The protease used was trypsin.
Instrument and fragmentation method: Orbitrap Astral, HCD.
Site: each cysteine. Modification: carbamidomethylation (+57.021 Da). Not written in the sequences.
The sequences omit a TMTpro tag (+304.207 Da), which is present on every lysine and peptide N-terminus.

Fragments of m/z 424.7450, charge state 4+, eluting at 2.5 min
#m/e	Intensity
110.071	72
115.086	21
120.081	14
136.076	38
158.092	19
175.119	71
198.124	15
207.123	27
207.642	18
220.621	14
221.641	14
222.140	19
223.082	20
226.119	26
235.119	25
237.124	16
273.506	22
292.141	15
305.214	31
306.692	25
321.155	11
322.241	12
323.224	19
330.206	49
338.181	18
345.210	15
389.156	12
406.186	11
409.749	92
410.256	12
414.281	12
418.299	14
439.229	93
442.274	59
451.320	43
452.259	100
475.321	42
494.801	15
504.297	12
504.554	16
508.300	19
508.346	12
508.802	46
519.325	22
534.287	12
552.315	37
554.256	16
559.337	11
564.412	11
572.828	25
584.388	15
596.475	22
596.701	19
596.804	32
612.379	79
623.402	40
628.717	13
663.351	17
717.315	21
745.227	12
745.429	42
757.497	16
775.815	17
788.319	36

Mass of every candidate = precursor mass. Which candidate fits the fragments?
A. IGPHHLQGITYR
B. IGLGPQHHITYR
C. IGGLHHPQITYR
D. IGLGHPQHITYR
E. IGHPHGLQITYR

Best fit: E
Count the b and y ions that match: 7 for A, 8 for B, 8 for C, 8 for D and 11 for E.

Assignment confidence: almost certain
Matched peaks: 452.259 = b(6)++; 439.229 = y(3); 612.379 = b(3); 110.071 = imm H; 175.119 = y(1); 508.802 = b(7)++; 475.321 = b(2); 136.076 = imm Y; 552.315 = y(4); 305.214 = cleaved tag; 207.123 = int(HP-CO); 572.828 = b(8)++; 306.692 = b(3)++; 235.119 = int(HP); 158.092 = y(1)-NH3; 338.181 = y(2); 663.351 = y(5)-NH3; 584.388 = a(3); 292.141 = int(GHP); 418.299 = b(1); 534.287 = y(9)-NH3++; 321.155 = y(2)-NH3